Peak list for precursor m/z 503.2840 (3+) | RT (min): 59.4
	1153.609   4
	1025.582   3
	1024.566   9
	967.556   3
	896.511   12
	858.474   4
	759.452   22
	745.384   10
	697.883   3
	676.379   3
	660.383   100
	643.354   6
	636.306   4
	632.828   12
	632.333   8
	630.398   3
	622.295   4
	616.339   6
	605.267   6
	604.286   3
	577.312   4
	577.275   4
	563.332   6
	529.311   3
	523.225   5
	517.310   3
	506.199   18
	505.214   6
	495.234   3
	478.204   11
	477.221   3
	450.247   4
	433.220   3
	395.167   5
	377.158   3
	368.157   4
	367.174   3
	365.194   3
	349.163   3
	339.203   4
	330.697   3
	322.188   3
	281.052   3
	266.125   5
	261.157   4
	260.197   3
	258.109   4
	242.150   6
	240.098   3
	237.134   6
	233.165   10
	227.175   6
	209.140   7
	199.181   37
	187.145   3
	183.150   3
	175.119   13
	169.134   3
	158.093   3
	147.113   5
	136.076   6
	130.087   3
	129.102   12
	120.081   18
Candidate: LLQEGAHVPLQFR
P(correct): 99%
Elemental formula: C69H110N20O18 | Calculated monoisotopic mass: 1506.8307 Da | Intensity explained: 66% | Bonds covered: 12 of 12 | Taxon: Homo sapiens
Explained peaks:
	1153.609   4 = y10
	1025.582   3 = unassigned
	1024.566   9 = y9
	967.556   3 = y8
	896.511   12 = y7
	858.474   4 = unassigned
	759.452   22 = y6
	745.384   10 = unassigned
	697.883   3 = y12++
	676.379   3 = unassigned
	660.383   100 = y5
	643.354   6 = y5-NH3
	636.306   4 = unassigned
	632.828   12 = y11-NH3++
	632.333   8 = y11-H2O++
	630.398   3 = unassigned
	622.295   4 = unassigned
	616.339   6 = unassigned
	605.267   6 = unassigned
	604.286   3 = unassigned
	577.312   4 = y10++
	577.275   4 = unassigned
	563.332   6 = y4
	529.311   3 = unassigned
	523.225   5 = unassigned
	517.310   3 = unassigned
	506.199   18 = unassigned
	505.214   6 = unassigned
	495.234   3 = unassigned
	478.204   11 = unassigned
	477.221   3 = unassigned
	450.247   4 = y3
	433.220   3 = y3-NH3
	395.167   5 = EGAH internal
	377.158   3 = unassigned
	368.157   4 = unassigned
	367.174   3 = unassigned
	365.194   3 = GAHV internal
	349.163   3 = unassigned
	339.203   4 = PLQ internal
	330.697   3 = y5++
	322.188   3 = y2
	281.052   3 = unassigned
	266.125   5 = GAH internal
	261.157   4 = unassigned
	260.197   3 = unassigned
	258.109   4 = QE internal
	242.150   6 = LQ internal
	240.098   3 = QE-H2O internal
	237.134   6 = HV internal
	233.165   10 = unassigned
	227.175   6 = b2
	209.140   7 = HV-CO internal
	199.181   37 = a2
	187.145   3 = unassigned
	183.150   3 = unassigned
	175.119   13 = y1
	169.134   3 = unassigned
	158.093   3 = y1-NH3
	147.113   5 = unassigned
	136.076   6 = unassigned
	130.087   3 = unassigned
	129.102   12 = unassigned
	120.081   18 = imm(F)

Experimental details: The origin of the sample is Homo sapiens. Sample details: clinical group: histologically normal; time: fetal; material: liver; extract: basic reversed-phase peptide fractionation; method: basic reversed-phase fractionation, LTQ Orbitrap Elite; fraction: 01. Fragmentation = HCD.